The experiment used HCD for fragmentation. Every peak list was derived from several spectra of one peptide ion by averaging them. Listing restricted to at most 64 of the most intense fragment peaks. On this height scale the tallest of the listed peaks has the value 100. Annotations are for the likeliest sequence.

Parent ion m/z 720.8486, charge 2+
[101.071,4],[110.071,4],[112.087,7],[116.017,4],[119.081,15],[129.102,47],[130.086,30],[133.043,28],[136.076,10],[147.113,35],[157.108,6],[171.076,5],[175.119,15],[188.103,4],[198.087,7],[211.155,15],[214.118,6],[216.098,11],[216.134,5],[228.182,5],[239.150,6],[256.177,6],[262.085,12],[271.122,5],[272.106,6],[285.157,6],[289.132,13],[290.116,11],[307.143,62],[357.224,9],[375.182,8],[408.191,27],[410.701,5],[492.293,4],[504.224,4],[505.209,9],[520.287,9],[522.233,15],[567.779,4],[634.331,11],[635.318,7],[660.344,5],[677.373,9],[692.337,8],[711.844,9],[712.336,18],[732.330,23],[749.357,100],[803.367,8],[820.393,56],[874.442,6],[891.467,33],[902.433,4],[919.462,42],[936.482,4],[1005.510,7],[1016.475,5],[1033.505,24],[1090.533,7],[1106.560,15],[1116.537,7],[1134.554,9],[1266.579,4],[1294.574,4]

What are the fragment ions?
  112.087 immonium R-NH3
  129.102 y(1)-H2O
  130.086 y(1)-NH3
  133.043 immonium C(cam)
  136.076 immonium Y
  147.113 y(1)
  188.103 NT-CO internal
  198.087 NT-H2O internal
  214.118 VN internal
  216.098 NT internal
  228.182 a(2)
  239.150 b(2)-NH3
  256.177 b(2)
  262.085 TC[+57.0215] internal
  285.157 AVN internal
  289.132 y(2)-H2O
  290.116 y(2)-NH3
  307.143 y(2)
  357.224 b(3)
  375.182 b(6)++
  408.191 y(3)
  410.701 b(7)++
  492.293 a(4)
  504.224 y(4)-H2O
  505.209 y(4)-NH3
  520.287 b(4)
  522.233 y(4)
  567.779 b(10)++
  634.331 b(5)
  692.337 y(6)
  711.844 precursor-H2O++
  712.336 precursor-NH3++
  732.330 b(6)-NH3
  749.357 b(6)
  803.367 b(7)-NH3
  820.393 b(7)
  891.467 a(8)
  902.433 b(8)-NH3
  919.462 b(8)
  1005.510 a(9)
  1016.475 b(9)-NH3
  1033.505 b(9)
  1106.560 a(10)
  1116.537 b(10)-H2O
  1134.554 b(10)
  1266.579 y(11)-H2O
  1294.574 b(11)

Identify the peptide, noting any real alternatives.
RVTYNDAVNTC[+57.0215]K
Confidence: secure

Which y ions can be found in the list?
y1, y2, y3, y4 and y6.

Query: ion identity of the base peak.
m/z 749.357 = b(6); the first 6 residues (RVTYND), charge 1+.

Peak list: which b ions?
b2, b3, b4, b5, b6, b7, b8, b9, b10 and b11.

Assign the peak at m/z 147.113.
m/z 147.113 represents y(1), namely the last residue (K), charge 1+.